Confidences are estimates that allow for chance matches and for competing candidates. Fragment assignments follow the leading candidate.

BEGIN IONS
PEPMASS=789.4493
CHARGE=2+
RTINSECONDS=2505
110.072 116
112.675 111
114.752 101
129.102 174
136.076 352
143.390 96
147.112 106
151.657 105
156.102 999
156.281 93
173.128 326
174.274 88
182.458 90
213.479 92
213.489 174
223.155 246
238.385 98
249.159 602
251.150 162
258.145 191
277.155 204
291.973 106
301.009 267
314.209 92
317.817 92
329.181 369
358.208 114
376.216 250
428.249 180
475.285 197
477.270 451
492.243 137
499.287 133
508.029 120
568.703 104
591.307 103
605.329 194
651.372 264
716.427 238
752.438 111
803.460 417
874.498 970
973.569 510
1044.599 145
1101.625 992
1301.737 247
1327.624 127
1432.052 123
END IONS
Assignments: y1 +K (147.112), y3 +QT (376.216), y4 +V (475.285), y7 +GAL (716.427), y8 +S (803.460), y9 +A (874.498), y10 +V (973.569), y11 +A (1044.599), y12 +G (1101.625), y13 +K[Lactyl] (1301.737), y13²⁺ (651.372), b2 +YI (277.155), b3 +K[Lactyl] (477.270), b5 +GA (605.329), y1-H2O (129.102), y3-H2O (358.208), a2 (249.159), K[Lactyl]G internal (258.145), IK[Lactyl] internal (314.209), K[Lactyl]GA internal (329.181), K[Lactyl]GAV internal (428.249), Y immonium (136.076)
Sequences that fit:
1. YIK[Lactyl]GAVASGALVQTK | highly likely, 90%
Mass error: +1.0 ppm
Cleavages seen: 10 of 14
Precursor neutral mass: 1576.884 Da

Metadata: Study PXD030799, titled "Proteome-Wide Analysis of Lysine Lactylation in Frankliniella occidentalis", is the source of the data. Sample source (organism): Frankliniella sp. BIOUG14947-G11. Experimental condition: material: whole insect; extract: anti-lactyllysine immunoaffinity enrichment. The sample was digested using trypsin. Mass spectrometer: Q Exactive HF. Fragmentation method: HCD.